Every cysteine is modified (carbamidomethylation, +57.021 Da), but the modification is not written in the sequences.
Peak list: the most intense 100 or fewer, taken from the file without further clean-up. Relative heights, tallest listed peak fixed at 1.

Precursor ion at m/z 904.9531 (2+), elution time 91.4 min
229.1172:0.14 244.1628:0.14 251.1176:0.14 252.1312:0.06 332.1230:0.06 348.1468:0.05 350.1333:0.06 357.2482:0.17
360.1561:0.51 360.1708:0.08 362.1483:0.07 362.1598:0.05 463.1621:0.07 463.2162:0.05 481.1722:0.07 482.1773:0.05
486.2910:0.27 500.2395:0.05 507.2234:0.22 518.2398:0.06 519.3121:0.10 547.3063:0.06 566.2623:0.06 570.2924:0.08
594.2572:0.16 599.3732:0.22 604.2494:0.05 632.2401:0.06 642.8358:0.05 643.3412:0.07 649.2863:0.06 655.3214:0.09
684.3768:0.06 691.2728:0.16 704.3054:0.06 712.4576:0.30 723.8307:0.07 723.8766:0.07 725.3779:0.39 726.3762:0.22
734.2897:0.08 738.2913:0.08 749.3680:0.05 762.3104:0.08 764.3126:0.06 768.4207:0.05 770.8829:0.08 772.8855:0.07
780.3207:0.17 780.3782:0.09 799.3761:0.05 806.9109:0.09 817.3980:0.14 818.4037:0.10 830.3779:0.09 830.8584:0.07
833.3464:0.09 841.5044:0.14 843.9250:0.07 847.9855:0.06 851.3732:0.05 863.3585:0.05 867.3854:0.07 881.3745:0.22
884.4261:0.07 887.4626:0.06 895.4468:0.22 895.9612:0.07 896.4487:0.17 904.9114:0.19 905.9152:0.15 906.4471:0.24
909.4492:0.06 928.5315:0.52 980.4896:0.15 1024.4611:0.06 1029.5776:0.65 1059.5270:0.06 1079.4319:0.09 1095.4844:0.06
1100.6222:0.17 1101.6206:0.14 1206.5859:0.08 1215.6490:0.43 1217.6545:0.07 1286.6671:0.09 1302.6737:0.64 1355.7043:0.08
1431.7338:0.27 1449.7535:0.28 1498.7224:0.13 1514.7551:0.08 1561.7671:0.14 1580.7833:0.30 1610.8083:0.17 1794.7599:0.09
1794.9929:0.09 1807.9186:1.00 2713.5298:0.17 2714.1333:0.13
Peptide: DLMFSDASTELIELPK
Reliability: 50%
Also possible: DLMFSDSATELIELPK (25%)
Ion assignments (top candidate):
229.1172: b2
244.1628: y2
332.1230: internal-FSD-H2O
350.1333: internal-FSD
357.2482: y3
360.1561: b3
481.1722: internal-MFSD
486.2910: y4
507.2234: b4
566.2623: a5
594.2572: b5
599.3732: y5
642.8358: y12-H2O^2
643.3412: y12-H2O^2 isotope
691.2728: b6-H2O
712.4576: y6
725.3779: y13^2
762.3104: b7-H2O
780.3207: b7
841.5044: y7
1029.5776: y9
1079.4319: b10-H2O
1100.6222: y10
1101.6206: y10 isotope
1215.6490: y11
1302.6737: y12
1431.7338: y13-H2O
1449.7535: y13
1580.7833: y14

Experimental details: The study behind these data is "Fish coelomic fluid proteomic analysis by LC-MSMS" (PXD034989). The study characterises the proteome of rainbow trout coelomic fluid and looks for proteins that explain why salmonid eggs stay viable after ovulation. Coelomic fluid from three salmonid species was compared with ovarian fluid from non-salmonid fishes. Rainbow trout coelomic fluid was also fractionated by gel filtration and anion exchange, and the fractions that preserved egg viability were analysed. Proteolytic enzyme: trypsin. Data acquired on timsTOF Pro.